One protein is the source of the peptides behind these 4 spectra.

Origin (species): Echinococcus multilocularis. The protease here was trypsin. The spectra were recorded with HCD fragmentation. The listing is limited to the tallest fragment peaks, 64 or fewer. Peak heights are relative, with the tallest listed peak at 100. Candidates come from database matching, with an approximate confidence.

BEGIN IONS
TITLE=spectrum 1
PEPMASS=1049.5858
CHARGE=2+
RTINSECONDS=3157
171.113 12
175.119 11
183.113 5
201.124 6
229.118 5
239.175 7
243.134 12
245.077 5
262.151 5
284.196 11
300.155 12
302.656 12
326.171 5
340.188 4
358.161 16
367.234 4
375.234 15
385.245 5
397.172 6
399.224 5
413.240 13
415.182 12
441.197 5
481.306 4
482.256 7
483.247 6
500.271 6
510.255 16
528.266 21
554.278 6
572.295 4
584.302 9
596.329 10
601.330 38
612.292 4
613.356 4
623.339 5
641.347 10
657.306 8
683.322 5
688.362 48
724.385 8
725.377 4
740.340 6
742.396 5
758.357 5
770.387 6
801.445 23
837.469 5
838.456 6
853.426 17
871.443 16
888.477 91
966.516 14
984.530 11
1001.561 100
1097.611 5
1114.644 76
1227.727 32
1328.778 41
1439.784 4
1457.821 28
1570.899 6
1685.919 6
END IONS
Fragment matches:
y(1): 175.12
y(2): 262.15
y(3): 375.23
y(5): 601.33
y(6): 688.36
y(7): 801.45
y(8): 888.48
y(9): 1001.56
y(10): 1114.64
y(11): 1227.73
y(12): 1328.78
y(13): 1457.82
y(14): 1570.90
y(15): 1685.92
b(2): 171.11
b(3): 284.20
b(4): 413.24
b(5): 528.27
b(6): 641.35
b(7): 770.39
b(8): 871.44
b(9): 984.53
b(10): 1097.61
y(5)-NH3: 584.30
b(5)-H2O: 510.26
b(6)-H2O: 623.34
b(8)-H2O: 853.43
b(9)-H2O: 966.52
a(4): 385.25
a(5): 500.27
a(6): 613.36
a(7): 742.40
internal IS-H2O: 183.11
internal IS: 201.12
internal DL: 229.12
internal LE: 243.13
internal ED: 245.08
internal GLE: 300.16
internal PEL: 340.19
internal LED: 358.16
internal GLED: 415.18
Top hit: LGLEDLETLIISLSPELSR
Estimated probability: 99%
Close rivals: none close

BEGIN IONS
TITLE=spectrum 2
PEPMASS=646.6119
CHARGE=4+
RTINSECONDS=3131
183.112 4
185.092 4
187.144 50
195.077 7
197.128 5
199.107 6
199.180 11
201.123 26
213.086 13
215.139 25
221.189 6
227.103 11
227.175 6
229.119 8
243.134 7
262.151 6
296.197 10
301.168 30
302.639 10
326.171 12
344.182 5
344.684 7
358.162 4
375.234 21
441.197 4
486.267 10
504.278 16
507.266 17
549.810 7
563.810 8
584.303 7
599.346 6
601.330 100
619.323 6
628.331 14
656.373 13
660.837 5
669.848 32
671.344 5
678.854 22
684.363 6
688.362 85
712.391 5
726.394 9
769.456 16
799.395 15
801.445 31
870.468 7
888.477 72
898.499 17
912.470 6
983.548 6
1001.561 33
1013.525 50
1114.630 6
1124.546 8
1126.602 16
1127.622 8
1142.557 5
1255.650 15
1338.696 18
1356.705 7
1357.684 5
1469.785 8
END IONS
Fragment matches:
y(2): 262.15
y(3): 375.23
y(4): 504.28
y(5): 601.33
y(5)^2: 301.17
y(6): 688.36
y(6)^2: 344.68
y(7): 801.45
y(8): 888.48
y(9): 1001.56
b(2): 215.14
b(4): 486.27
b(5): 599.35
b(6): 656.37
b(7): 769.46
b(8): 898.50
b(9): 1013.53
b(9)^2: 507.27
b(10): 1126.60
b(10)^2: 563.81
b(11): 1255.65
b(11)^2: 628.33
b(12): 1356.71
b(12)^2: 678.85
b(13): 1469.79
y(5)-NH3: 584.30
y(8)-H2O: 870.47
y(9)-H2O: 983.55
b(2)-H2O: 197.13
b(11)-H2O^2: 619.32
b(12)-H2O: 1338.70
b(12)-H2O^2: 669.85
b(13)-H2O^2: 726.39
a(2): 187.14
internal IS-H2O: 183.11
internal SP: 185.09
internal PE-CO: 199.11
internal LI-CO: 199.18
internal IS: 201.12
internal PE: 227.10
internal LI: 227.18
internal LD: 229.12
internal LE: 243.13
internal LET-H2O: 326.17
internal LET: 344.18
internal LED: 358.16
Top hit: TLDRLGLEDLETLIISLSPELSR
Estimated probability: 99%
Close rivals: none close

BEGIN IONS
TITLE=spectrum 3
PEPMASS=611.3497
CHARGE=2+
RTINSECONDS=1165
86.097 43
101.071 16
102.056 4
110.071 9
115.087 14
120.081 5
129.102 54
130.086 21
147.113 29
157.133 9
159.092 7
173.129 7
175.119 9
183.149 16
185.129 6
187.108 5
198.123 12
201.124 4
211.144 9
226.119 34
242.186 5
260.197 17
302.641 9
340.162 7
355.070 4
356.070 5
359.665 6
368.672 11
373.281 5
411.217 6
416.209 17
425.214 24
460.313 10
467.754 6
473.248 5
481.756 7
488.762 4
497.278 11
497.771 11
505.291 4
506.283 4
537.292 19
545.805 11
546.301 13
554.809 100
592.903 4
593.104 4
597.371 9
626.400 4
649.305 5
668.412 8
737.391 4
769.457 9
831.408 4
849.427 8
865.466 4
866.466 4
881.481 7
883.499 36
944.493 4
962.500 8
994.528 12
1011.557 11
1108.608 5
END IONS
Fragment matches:
y(1): 147.11
y(2): 260.20
y(3): 373.28
y(4): 460.31
y(5): 597.37
y(6): 668.41
y(7): 769.46
y(8): 883.50
y(9): 1011.56
y(9)^2: 506.28
y(10): 1108.61
y(10)^2: 554.81
b(2): 211.14
b(8): 849.43
b(8)^2: 425.21
b(9): 962.50
b(9)^2: 481.76
y(1)-H2O: 129.10
y(1)-NH3: 130.09
y(2)-H2O: 242.19
y(8)-NH3: 866.47
y(9)-NH3: 994.53
y(9)-H2O^2: 497.28
y(9)-NH3^2: 497.77
y(10)-H2O^2: 545.81
y(10)-NH3^2: 546.30
b(8)-H2O: 831.41
b(8)-H2O^2: 416.21
b(9)-H2O: 944.49
a(2): 183.15
internal SL-CO: 173.13
internal PQ-CO: 198.12
internal SL: 201.12
internal PQ: 226.12
internal PQN: 340.16
internal PQNTAH: 649.31
immonium L/I: 86.10
immonium Q: 101.07
immonium H: 110.07
Top hit: IPQNTAHSLLK
Estimated probability: 99%
Close rivals: none close

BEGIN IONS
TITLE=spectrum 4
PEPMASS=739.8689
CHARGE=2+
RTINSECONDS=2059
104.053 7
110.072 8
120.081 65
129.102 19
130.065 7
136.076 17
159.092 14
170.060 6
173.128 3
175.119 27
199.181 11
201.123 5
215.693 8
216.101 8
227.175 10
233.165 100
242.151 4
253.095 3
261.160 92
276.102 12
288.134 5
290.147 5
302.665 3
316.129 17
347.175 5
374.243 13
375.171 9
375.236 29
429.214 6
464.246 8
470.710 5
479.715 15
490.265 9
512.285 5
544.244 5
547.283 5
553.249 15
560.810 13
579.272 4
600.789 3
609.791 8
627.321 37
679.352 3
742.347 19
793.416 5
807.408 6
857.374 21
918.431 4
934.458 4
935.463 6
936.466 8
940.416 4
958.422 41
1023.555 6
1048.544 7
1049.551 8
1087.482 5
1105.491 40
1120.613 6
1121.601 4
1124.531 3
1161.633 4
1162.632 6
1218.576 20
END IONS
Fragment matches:
y(1): 175.12
y(3): 375.24
y(4): 490.27
y(5): 627.32
y(6): 742.35
y(7): 857.37
y(8): 958.42
y(8)^2: 479.72
y(9): 1105.49
y(9)^2: 553.25
y(10): 1218.58
y(10)^2: 609.79
b(2): 261.16
b(3): 374.24
y(8)-H2O: 940.42
y(8)-H2O^2: 470.71
y(9)-H2O: 1087.48
y(9)-H2O^2: 544.24
y(10)-H2O^2: 600.79
a(2): 233.17
internal SI-CO: 173.13
internal SI: 201.12
internal DH: 253.10
immonium H: 110.07
immonium F: 120.08
Top hit: LFLFTDDHDSIR
Estimated probability: 99%
Close rivals: none close

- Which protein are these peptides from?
  GCS light chain (EmuJ_000887650, A0A068YG87).

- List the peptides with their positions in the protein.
  LFLFTDDHDSIR (83-94), TLDRLGLEDLETLIISLSPELSR (100-122), LGLEDLETLIISLSPELSR (104-122), IPQNTAHSLLK (139-149).

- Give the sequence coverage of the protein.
  Coverage = 46/300 residues = 15%.